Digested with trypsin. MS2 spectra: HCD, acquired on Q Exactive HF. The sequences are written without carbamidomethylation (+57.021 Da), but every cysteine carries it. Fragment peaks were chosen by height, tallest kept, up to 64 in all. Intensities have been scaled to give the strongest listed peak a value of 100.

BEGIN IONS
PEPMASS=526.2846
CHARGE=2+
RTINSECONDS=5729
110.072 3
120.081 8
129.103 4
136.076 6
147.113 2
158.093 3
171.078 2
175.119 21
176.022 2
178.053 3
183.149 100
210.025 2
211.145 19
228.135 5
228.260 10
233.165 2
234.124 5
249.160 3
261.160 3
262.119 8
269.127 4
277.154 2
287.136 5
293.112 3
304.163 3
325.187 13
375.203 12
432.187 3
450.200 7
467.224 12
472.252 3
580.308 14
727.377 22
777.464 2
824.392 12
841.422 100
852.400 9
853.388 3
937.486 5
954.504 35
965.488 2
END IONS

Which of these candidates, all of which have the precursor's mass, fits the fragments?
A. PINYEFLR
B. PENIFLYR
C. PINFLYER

Option C: PINFLYER. Series b and y, matched ions: 6 for A, 2 for B and 10 for C.

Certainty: near certain, 99%
Peak assignments:
y(6): 841.422
a(2): 183.149
y(7): 954.504
y(5): 727.377
y(1): 175.119
b(2): 211.145
y(4): 580.308
b(3): 325.187
y(6)-NH3: 824.392
int(INF): 375.203
y(3): 467.224
int(NF): 262.119
F immonium: 120.081
y(3)-NH3: 450.200
Y immonium: 136.076
int(NF-CO): 234.124
y(7)-NH3: 937.486
y(2)-NH3: 287.136
int(IN): 228.135
y(2): 304.163
int(YE): 293.112
b(4): 472.252
y(1)-NH3: 158.093
int(FL): 261.160
int(LY-CO): 249.160
int(FL-CO): 233.165
int(LY): 277.154